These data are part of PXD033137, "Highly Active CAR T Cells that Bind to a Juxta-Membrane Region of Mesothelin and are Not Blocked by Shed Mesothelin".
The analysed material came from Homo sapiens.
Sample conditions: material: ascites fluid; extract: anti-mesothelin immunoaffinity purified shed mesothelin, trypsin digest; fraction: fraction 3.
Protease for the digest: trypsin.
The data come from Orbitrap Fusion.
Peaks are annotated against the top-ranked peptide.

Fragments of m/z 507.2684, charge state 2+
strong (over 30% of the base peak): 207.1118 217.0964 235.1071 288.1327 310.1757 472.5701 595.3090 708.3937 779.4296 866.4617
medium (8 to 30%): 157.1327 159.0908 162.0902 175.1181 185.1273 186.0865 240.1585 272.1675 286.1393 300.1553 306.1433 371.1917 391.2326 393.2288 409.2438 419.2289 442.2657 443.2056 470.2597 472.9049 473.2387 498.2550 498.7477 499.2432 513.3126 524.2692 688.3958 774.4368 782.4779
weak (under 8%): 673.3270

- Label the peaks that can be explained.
  157.1327: internal AL-CO, 185.1273: internal AL, 207.1118: a2, 217.0964: b2-H2O, 235.1071: b2, 288.1327: b3-H2O, 300.1553: internal LEG, 306.1433: b3, 371.1917: internal ALEG, 391.2326: y3-H2O, 409.2438: y3, 419.2289: b4, 595.3090: y5, 708.3937: y6, 779.4296: y7, 866.4617: y8

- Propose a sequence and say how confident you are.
  * FSALEGYVK (confident)

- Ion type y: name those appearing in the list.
  y3, y5, y6, y7 and y8.

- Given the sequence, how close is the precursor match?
  The computed m/z is 507.2687; the error is therefore -0.7 ppm.

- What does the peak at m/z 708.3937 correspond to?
  It is y6 at m/z 708.3937: the last 6 residues (LEGYVK), charge 1+.

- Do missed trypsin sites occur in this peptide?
  Zero.